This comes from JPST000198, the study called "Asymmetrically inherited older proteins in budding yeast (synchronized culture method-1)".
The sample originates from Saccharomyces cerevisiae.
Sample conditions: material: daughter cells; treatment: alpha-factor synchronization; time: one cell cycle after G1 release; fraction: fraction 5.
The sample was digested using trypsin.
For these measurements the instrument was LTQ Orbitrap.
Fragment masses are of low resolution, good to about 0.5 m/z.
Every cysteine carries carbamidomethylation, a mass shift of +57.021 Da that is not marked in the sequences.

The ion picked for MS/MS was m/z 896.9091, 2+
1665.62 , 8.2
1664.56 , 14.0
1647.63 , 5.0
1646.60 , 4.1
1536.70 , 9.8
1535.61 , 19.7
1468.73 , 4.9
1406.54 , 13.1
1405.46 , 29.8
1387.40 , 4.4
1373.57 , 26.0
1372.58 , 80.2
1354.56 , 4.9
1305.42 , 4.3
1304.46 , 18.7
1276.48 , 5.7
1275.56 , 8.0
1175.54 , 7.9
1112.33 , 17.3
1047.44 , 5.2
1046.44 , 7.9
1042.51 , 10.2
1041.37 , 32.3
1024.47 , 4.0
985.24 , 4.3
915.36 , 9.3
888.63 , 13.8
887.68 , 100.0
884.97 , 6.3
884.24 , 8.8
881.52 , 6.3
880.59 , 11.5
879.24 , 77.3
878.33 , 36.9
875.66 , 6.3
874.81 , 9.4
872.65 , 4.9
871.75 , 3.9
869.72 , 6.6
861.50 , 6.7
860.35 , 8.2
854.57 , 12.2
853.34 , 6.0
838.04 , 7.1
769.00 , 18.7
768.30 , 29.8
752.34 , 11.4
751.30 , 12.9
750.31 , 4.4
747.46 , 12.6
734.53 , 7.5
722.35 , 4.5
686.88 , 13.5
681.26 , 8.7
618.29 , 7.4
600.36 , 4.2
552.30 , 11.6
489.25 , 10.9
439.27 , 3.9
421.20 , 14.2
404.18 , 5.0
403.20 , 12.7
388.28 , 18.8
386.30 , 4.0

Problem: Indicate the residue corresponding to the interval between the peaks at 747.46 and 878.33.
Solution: It works out to 130.87, which fits methionine (M) (residue mass 131.04).

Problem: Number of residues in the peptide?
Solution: The peptide is 15 residues long.

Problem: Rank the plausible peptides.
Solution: KEYPYAYMEETPGSK (confidence 99%)

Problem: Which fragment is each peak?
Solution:
| m/z | ion |
|---|---|
| 388.28 | y4 |
| 403.20 | b3-H2O |
| 421.20 | b3 |
| 489.25 | y5 |
| 600.36 | y6-H2O |
| 618.29 | y6 |
| 681.26 | b5 |
| 686.88 | y12^2 |
| 747.46 | y7 |
| 768.30 | y13^2 |
| 860.35 | y8-H2O |
| 878.33 | y8 |
| 887.68 | precursor-H2O^2 |
| 915.36 | b7 |
| 1024.47 | y9-NH3 |
| 1041.37 | y9 |
| 1042.51 | y9+i |
| 1046.44 | b8 |
| 1047.44 | b8+i |
| 1112.33 | y10 |
| 1175.54 | b9 |
| 1275.56 | y11 |
| 1304.46 | b10 |
| 1305.42 | b10+i |
| 1354.56 | y12-H2O |
| 1372.58 | y12 |
| 1373.57 | y12+i |
| 1387.40 | b11-H2O |
| 1405.46 | b11 |
| 1406.54 | b11+i |
| 1535.61 | y13 |
| 1536.70 | y13+i |
| 1647.63 | y14-NH3 |
| 1664.56 | y14 |
| 1665.62 | y14+i |

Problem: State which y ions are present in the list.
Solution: y4, y5, y6, y7, y8, y9, y10, y11, y12, y13 and y14.

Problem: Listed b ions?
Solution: b3, b5, b7, b8, b9, b10 and b11.